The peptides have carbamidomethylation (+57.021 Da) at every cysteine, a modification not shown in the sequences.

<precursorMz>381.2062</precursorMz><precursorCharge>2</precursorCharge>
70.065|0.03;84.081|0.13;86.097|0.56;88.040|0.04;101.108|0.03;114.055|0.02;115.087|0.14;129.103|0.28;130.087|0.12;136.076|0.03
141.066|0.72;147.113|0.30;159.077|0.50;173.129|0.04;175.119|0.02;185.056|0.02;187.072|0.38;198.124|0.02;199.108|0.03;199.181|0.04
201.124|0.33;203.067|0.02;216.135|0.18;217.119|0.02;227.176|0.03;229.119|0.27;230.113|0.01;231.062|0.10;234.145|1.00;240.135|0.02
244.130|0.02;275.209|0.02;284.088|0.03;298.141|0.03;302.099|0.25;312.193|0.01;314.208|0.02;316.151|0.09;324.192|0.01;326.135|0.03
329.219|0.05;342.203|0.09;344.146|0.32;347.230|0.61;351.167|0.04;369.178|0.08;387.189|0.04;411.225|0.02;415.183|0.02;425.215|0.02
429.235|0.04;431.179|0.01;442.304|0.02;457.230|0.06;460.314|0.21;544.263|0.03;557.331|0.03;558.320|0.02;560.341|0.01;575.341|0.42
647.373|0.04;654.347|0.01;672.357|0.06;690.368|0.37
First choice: AN[+0.9840]N[+0.9840]ILSK - near certain
Modifications: deamidation on N2 and deamidation on N3 | Mass error: +1.5 ppm | Intensity explained: 82% | Bond coverage: 6 of 6 | Order not shown by the fragments: none
Ion assignments: [(84.081, "imm(K-NH3)"), (86.097, "imm(L/I)"), (101.108, "imm(K)"), (129.103, "y1-H2O"), (130.087, "y1-NH3"), (147.113, "y1"), (159.077, "a2"), (173.129, "int LS-CO"), (187.072, "b2"), (199.181, "int IL-CO"), (201.124, "int LS"), (203.067, "int N[+0.9840]N[+0.9840]-CO"), (216.135, "y2-H2O"), (217.119, "y2-NH3"), (227.176, "int IL"), (229.119, "int N[+0.9840]I"), (231.062, "int N[+0.9840]N[+0.9840]"), (234.145, "y2"), (284.088, "b3-H2O"), (302.099, "b3"), (314.208, "int ILS"), (329.219, "y3-H2O"), (342.203, "int N[+0.9840]IL"), (344.146, "int N[+0.9840]N[+0.9840]I"), (347.230, "y3"), (387.189, "a4"), (415.183, "b4"), (429.235, "int N[+0.9840]ILS"), (442.304, "y4-H2O"), (457.230, "int N[+0.9840]N[+0.9840]IL"), (460.314, "y4"), (557.331, "y5-H2O"), (558.320, "y5-NH3"), (575.341, "y5"), (672.357, "y6-H2O"), (690.368, "y6")]

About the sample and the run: The sample was taken from Borreliella burgdorferi. Sample conditions: run type: fraction series; strain: B31-5A4; extract: total proteome, high pH reversed-phase fractionation; fraction: fraction 4.